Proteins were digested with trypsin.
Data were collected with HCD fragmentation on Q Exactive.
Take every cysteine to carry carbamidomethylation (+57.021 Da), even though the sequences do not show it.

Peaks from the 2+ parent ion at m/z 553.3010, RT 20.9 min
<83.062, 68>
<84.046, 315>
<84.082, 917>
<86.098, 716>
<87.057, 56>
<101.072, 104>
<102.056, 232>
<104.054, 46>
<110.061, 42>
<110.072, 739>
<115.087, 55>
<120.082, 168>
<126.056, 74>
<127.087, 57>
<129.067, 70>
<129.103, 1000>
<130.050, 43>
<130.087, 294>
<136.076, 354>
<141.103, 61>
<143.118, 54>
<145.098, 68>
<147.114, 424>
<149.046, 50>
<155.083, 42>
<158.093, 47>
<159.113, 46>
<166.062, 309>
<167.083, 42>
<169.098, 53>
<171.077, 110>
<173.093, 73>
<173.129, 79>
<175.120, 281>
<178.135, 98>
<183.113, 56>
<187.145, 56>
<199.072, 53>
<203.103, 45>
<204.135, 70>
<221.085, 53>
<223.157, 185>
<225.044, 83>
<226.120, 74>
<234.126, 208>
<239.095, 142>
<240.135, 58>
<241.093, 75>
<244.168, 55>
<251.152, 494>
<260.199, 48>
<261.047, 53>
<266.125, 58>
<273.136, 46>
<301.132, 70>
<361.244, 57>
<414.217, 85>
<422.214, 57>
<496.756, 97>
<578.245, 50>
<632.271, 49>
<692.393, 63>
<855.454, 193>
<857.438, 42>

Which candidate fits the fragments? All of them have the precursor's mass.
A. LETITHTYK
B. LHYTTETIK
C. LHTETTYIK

B
Ion types: b and y; matched: 2 for A, 8 for B and 5 for C.

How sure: confident, 99%
Ion assignments: {"immonium E-H2O": 84.05, "immonium K-NH3": 84.08, "immonium L/I": 86.10, "immonium E": 102.06, "immonium H": 110.07, "y1-H2O": 129.10, "y1-NH3": 130.09, "immonium Y": 136.08, "y1": 147.11, "a2": 223.16, "b2": 251.15, "y2": 260.20, "y3": 361.24, "b3": 414.22, "y8++": 496.76, "y6": 692.39, "y7": 855.45}